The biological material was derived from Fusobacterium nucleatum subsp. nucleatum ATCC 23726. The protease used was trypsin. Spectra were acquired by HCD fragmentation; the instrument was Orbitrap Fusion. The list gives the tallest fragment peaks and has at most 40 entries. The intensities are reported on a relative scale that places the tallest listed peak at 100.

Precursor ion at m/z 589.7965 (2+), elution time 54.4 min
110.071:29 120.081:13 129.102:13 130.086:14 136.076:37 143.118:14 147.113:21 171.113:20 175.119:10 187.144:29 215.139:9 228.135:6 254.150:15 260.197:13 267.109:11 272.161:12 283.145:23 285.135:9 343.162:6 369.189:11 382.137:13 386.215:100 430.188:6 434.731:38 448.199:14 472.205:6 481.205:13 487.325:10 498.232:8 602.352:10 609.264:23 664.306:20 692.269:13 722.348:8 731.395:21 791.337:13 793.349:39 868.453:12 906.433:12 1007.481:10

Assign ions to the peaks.
ion	m/z
imm. H	110.071
imm. F	120.081
y1-H2O	129.102
y1-NH3	130.086
imm. Y	136.076
y1	147.113
int(VQ)	228.135
y2	260.197
int(HE)	267.109
a2	283.145
int(FH)	285.135
int(DVQ)	343.162
int(HED)	382.137
b3-H2O	430.188
y7²⁺	434.731
b3	448.199
int(EDVQ)	472.205
int(HEDV)	481.205
y4	487.325
y5	602.352
b5	692.269
y6	731.395
b6	791.337
y7	868.453

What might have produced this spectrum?
YFHEDVQIK
Confidence: 0.99
Another precursor seems to contribute: VATIEYDPNR (2+, m/z 589.30): b2 171.113, y1 175.119, b3 272.161, y3 386.215, y5 664.306, y6 793.349, y7 906.433, y8 1007.481